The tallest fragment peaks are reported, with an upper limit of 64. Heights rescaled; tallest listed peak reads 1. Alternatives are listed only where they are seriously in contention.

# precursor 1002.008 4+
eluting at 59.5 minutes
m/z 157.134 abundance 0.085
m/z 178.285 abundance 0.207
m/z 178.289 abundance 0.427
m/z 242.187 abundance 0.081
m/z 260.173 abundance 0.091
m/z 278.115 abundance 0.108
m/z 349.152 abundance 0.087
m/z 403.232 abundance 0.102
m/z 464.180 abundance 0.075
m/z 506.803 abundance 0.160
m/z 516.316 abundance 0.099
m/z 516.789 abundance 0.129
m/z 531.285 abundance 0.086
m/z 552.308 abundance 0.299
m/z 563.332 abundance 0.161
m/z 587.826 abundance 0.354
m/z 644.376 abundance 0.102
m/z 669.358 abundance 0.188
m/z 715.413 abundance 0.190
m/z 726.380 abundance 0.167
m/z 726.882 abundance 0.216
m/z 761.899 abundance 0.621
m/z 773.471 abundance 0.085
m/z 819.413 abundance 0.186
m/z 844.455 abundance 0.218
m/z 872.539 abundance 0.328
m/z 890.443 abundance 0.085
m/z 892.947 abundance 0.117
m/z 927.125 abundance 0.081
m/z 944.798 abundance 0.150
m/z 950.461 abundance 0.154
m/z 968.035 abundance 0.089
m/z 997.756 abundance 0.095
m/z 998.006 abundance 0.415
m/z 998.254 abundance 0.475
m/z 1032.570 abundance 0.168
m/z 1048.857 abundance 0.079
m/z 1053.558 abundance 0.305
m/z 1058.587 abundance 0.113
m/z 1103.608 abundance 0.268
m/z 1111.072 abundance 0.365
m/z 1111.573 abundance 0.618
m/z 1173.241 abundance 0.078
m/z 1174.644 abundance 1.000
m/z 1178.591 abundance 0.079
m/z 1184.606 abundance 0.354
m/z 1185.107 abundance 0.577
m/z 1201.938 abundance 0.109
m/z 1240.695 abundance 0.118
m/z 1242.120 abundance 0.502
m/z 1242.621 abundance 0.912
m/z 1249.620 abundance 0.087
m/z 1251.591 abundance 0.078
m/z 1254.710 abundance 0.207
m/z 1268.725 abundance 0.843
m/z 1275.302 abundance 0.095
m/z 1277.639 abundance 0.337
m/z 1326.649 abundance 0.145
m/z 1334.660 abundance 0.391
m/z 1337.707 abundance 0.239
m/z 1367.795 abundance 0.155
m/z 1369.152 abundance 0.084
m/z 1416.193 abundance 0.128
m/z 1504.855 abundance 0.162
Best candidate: AIQLHPLVC[Carbamidomethyl]AAYNADFDGDQMAVHVPLTLEAQLE[Methyl]AR[Methyl]
Probability: 0.90
Calculated monoisotopic mass: 4003.9924 Da
From protein: DNA-directed RNA polymerase subunit beta' (rpoC, P0A8T8)
Protein positions: 446-481
Residues the ladder does not order: A1-H5, P6-L7, G18-V23, P26-L27, T28-L29, A35-R36
Assignments:
157.134 a2
260.173 y2
278.115 int. YN
349.152 int. AYN
403.232 y3
464.180 int. YNAD
516.316 y4
516.789 b9++
552.308 b10++
563.332 b5
587.826 b11++
644.376 y5
669.358 b12++
715.413 y6
726.380 b13++
726.882 b13++ isotope
761.899 b14++
773.471 b7
819.413 b15++
844.455 y7
872.539 b8
892.947 b16++
950.461 b17++
997.756 p-NH3++++
998.006 p-NH3++++ isotope
998.254 p-NH3++++ 2nd isotope
1032.570 b9
1053.558 y19++
1058.587 y9
1103.608 b10
1111.072 y20++
1111.573 y20++ isotope
1174.644 b11
1184.606 y21++
1185.107 y21++ isotope
1242.120 y22++
1242.621 y22++ isotope
1268.725 y11
1277.639 y23++
1334.660 y24++
1337.707 b12
1367.795 y12
1369.152 b25++
1416.193 y25++
1504.855 y13

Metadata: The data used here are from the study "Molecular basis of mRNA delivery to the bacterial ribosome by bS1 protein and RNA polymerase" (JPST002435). Species sampled: Escherichia coli. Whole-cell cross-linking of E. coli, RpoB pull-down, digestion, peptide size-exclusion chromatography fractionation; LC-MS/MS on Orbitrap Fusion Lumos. Proteins were digested with trypsin. Spectra were acquired by HCD fragmentation; the instrument was Orbitrap Fusion Lumos.